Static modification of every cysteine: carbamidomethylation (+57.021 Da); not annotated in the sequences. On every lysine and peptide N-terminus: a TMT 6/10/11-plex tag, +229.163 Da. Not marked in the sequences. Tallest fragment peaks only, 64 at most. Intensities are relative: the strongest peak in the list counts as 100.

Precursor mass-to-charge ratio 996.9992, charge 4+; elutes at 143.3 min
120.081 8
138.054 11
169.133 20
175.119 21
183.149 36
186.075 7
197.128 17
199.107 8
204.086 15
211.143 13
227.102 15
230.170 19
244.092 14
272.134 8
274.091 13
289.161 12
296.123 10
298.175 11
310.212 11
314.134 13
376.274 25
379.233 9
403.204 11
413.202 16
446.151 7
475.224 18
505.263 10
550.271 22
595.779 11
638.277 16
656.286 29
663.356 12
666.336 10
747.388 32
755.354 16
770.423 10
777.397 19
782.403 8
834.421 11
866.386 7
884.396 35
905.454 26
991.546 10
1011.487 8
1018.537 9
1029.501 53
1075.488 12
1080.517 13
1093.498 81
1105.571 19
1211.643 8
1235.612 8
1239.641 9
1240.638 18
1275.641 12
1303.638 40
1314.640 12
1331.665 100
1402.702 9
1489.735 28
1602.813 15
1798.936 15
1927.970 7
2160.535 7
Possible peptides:
1) QM(ox)LESSGDPLPLSDQDVEPVLSAPESLQNLFNNR [0.99]
Calculated mass: 3983.9625 Da | Backbone bonds with an ion: 20 of 33 | Protein: Protein virilizer homolog (VIRMA, Q69YN4)
Peaks accounted for:
120.08,imm(F)
169.13,int. PV-CO
175.12,y1
183.15,int. PL-CO
197.13,int. PV
199.11,int. EP-CO
211.14,int. PL
227.10,int. EP
230.17,tag ion
244.09,int. DQ
272.13,y2-NH3
289.16,y2
296.12,int. PES-H2O
298.18,int. PLS
310.21,int. PVL
314.13,int. PES
403.20,y3
413.20,int. PLSD
446.15,int. SDQD
505.26,b2
550.27,y4
656.29,int. PLSDQD
663.36,y5
666.34,y11(2+)
747.39,b4
770.42,b5-CH4SO
777.40,y6
834.42,b5
905.45,y7
1018.54,y8
1029.50,b8-CH4SO
1075.49,b8-H2O
1093.50,b8
1105.57,y9
1239.64,b10-CH4SO
1275.64,a10
1303.64,b10
1314.64,y11-NH3
1331.67,y11
1402.70,y12
1489.74,y13
1602.81,y14
1798.94,y16
1927.97,y17

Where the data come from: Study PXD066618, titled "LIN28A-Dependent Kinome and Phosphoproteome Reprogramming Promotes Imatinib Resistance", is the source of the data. Organism: Homo sapiens. The sample: material: cells; medium: IMDM with GlutaMAX and 10% fetal bovine serum; extract: pSer/pThr phosphopeptides (Ti4+-IMAC). Proteins were proteolysed with trypsin. MS instrument: Q Exactive Plus | fragmentation: HCD.